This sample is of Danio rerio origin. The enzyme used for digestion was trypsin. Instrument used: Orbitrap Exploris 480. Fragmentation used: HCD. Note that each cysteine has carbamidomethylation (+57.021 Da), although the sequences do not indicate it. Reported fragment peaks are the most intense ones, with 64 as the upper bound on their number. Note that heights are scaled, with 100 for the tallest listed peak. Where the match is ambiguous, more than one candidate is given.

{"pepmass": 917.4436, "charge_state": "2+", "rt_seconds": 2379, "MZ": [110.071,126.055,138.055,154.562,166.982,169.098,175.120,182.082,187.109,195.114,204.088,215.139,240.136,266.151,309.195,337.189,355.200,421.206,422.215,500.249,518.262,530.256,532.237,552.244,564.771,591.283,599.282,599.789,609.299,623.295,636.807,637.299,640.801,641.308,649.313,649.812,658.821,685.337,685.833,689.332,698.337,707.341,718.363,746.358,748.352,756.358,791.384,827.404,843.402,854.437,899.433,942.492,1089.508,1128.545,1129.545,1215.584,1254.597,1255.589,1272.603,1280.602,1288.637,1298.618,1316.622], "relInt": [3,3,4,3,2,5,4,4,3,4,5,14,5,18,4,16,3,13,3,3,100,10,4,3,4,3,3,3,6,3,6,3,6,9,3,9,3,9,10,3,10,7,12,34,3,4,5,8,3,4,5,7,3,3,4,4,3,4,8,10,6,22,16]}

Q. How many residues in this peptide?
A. The peptide is 18 residues long.

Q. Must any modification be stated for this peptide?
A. No modification to report.

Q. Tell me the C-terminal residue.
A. Tyrosine [Y].

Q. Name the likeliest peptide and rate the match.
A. VGDVTHHPVGESTPPAAY - 99%

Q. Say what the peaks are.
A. immonium H = 110.071, PA internal = 169.098, y1 = 182.082, PP internal = 195.114, PAA internal = 240.136, PPA internal = 266.151, PPAA internal = 337.189, y4 = 421.206, b10^2+ = 500.249, y5 = 518.262, b11^2+ = 564.771, b6-18 = 591.283, b12-18^2+ = 599.282, b12-18^2+ iso1 = 599.789, b6 = 609.299, b13-18^2+ = 649.812, b13^2+ = 658.821, b14-18^2+ = 698.337, b14^2+ = 707.341, a7 = 718.363, b7 = 746.358, b16^2+ = 791.384, b8 = 843.402, b9 = 942.492, b11 = 1128.545, b12 = 1215.584, b13-18 = 1298.618, b13 = 1316.622

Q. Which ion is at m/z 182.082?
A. m/z 182.082 is labelled y1, which refers to the last residue (Y), charge 1+.

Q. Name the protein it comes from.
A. Dolichyl-diphosphooligosaccharide--protein glycosyltransferase 48 kDa subunit (ddost, Q6NYS8), residues 293 to 310.

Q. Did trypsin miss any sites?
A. No, none.